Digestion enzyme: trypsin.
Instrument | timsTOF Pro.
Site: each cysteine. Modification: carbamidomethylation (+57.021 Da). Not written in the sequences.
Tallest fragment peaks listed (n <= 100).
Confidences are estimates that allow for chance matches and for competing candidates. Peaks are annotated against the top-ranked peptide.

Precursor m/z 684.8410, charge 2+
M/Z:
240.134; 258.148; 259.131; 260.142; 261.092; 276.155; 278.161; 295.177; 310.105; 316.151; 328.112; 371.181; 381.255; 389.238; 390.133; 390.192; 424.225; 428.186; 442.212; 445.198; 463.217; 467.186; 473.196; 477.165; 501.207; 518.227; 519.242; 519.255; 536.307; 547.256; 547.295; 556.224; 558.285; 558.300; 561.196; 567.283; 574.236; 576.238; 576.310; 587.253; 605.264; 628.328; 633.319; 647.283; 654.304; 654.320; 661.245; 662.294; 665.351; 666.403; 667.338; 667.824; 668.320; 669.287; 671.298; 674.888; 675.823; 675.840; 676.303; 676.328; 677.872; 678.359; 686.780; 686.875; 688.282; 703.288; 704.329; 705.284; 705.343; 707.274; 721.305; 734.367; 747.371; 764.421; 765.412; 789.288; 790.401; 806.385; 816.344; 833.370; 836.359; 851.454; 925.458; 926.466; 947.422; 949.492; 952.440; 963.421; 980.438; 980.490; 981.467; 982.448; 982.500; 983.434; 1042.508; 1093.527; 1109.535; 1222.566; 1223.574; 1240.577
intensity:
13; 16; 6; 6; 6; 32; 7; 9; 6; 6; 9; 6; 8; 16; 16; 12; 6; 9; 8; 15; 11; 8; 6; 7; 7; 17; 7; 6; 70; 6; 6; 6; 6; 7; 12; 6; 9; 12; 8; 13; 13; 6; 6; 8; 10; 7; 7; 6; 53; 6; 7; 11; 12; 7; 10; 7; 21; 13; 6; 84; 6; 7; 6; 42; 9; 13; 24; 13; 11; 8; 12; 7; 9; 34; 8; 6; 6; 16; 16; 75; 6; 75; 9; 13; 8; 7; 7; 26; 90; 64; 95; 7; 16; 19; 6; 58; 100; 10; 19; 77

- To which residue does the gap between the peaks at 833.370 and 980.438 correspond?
  The gap equals 147.068 and corresponds to phenylalanine (F), which has a residue mass of 147.068.

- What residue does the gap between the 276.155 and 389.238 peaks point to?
  Spacing 113.083 -> leucine or isoleucine (L/I), residue mass 113.084.

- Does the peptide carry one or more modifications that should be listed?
  No, there is none to report.

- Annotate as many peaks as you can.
  y2+ at 276.155, y3+ at 389.238, y4+ at 536.307, y6+ at 764.421, y7+ at 851.454, y8+ at 980.490, y9+ at 1109.535, y10+ at 1240.577, b2+ at 260.142, b4+ at 518.227, b5+ at 605.264, b7+ at 833.370, b8+ at 980.438, b9+ at 1093.527, b10+ at 1222.566, y2-H2O+ at 258.148, y2-NH3+ at 259.131, y5-H2O+ at 633.319, b4-NH3+ at 501.207, b5-H2O+ at 587.253, b7-NH3+ at 816.344, b8-NH3+ at 963.421, a8+ at 952.440, precursor-H2O++ at 675.840, precursor-NH3++ at 676.328, int ME at 261.092, int SID at 316.151, int MEE at 390.133, int SIDF at 463.217, int MEES at 477.165

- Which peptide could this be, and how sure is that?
  KMEESIDFIEK
P(correct): 0.99
Competing matches: n/a